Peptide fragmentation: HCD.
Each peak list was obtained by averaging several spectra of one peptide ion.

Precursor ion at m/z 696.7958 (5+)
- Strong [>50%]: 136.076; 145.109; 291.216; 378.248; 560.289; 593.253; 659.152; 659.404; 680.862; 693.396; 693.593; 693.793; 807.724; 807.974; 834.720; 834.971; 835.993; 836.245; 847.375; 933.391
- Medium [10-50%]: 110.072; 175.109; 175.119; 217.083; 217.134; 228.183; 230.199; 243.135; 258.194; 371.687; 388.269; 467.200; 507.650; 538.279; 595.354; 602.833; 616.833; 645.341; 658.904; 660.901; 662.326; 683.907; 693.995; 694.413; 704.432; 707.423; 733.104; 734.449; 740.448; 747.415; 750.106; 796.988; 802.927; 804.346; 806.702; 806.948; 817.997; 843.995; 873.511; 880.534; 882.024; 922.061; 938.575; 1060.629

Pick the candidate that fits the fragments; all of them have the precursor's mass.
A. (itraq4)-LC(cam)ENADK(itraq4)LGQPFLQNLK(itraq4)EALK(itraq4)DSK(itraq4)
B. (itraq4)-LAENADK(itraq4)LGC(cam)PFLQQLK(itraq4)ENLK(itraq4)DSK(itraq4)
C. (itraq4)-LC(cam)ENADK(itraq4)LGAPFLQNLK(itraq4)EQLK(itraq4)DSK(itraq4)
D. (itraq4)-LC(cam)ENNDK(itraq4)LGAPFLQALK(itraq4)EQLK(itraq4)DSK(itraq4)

The answer is C, (itraq4)-LC(cam)ENADK(itraq4)LGAPFLQNLK(itraq4)EQLK(itraq4)DSK(itraq4). Looking at matched b and y ions, we get 8 for A, 10 for B, 17 for C and 5 for D.

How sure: almost certain, 99%
Labelled peaks: 291.216 y1, 378.248 y2, 704.432 y8++, 507.650 y9+++, 817.997 y10++, 882.024 y11++, 938.575 y12++, 1060.629 y14++, 707.423 y14+++, 750.106 y16+++, 258.194 b1, 847.375 b6, 560.289 b7++, 616.833 b8++, 645.341 b9++, 680.862 b10++, 802.927 b12++, 873.511 y11-NH3++, 230.199 a1, 693.396 p-NH3^5, 145.109 whole tag, 693.593 p-NH3^5 13C, 693.793 p-NH3^5 13C2, 693.995 p-NH3^5 13C3